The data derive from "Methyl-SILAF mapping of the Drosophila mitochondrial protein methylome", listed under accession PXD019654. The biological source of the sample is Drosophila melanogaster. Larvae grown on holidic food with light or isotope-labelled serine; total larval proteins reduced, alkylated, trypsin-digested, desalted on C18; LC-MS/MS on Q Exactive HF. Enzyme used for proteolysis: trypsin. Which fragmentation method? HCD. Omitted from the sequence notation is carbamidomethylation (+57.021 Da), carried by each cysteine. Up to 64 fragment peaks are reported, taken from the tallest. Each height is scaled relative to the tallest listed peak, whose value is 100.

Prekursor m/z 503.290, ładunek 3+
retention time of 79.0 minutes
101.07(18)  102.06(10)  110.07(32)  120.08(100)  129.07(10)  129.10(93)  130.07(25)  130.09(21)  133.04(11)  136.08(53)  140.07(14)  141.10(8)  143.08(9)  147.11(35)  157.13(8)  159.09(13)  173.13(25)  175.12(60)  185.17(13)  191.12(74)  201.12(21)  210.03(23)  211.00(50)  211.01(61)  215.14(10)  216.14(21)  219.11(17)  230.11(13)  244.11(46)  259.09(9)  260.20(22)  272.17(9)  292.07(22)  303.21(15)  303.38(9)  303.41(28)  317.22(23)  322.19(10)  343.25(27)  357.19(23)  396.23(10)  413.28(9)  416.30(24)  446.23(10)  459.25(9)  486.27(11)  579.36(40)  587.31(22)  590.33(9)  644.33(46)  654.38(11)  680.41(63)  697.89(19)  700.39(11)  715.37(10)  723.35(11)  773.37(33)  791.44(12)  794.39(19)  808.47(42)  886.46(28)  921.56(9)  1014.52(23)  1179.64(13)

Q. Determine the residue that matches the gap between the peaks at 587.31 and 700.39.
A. Delta = 113.08; match: leucine or isoleucine (L/I) (residue mass 113.08).

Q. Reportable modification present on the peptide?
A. No.

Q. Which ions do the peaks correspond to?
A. Imm-Q at 101.07, Imm-E at 102.06, Imm-Y at 136.08, a2+ at 173.13, y1+ at 175.12, b2+ at 201.12, y2+ at 303.21, y6-NH3++ at 396.23, y3+ at 416.30, y4+ at 579.36, b5+ at 587.31, y9++ at 590.33, y10++ at 654.38, y5+ at 680.41, y11++ at 697.89, b6+ at 700.39, y6-NH3+ at 791.44, y6+ at 808.47, y7+ at 921.56, y9+ at 1179.64

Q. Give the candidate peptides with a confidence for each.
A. LSKEEIQTYIKR (99%)

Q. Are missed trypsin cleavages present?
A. Cleavage did not occur after K3 and K11; the total is 2.

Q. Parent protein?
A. Glycerol-3-phosphate dehydrogenase (Gpo1, Q7K569), residues 614 to 625.

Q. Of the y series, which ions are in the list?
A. y1, y2, y3, y4, y5, y6, y7, y9, y10 and y11.